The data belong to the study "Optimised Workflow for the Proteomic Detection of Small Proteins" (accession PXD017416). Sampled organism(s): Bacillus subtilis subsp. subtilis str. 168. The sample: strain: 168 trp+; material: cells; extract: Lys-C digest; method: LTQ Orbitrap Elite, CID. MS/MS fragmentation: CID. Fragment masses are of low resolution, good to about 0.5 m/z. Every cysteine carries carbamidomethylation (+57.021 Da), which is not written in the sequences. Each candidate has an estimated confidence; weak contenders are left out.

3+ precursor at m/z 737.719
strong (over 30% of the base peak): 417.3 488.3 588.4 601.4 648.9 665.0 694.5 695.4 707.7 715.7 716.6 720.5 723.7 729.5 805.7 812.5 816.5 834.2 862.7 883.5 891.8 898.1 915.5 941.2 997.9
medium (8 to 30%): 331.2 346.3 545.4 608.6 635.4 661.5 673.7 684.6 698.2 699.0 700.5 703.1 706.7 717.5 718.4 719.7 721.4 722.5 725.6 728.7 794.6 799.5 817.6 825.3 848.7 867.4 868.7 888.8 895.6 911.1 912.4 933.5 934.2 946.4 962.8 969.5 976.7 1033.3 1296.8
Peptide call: GCIVDGPLALDNAVSQIAAAQK (confidence 0.99)
Modifications: only the fixed ones
Cleavages seen: 16 of 21
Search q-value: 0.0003
Neutral mass: 2210.135 Da
What each peak is: 346.3 (y3); 417.3 (y4); 488.3 (y5); 601.4 (y6); 729.5 (y7); 816.5 (y8); 915.5 (y9); 608.6 (y12^2+); 665.0 (y13^2+); 700.5 (y14^2+); 805.7 (y16^2+); 834.2 (y17^2+); 891.8 (y18^2+); 941.2 (y19^2+); 997.9 (y20^2+); 331.2 (b3); 545.4 (b5); 812.5 (b8); 883.5 (b9); 648.9 (b13^2+); 698.2 (b14^2+); 862.7 (b17^2+); 898.1 (b18^2+); 933.5 (b19^2+); 1033.3 (b21^2+); 817.6 (y8 13C)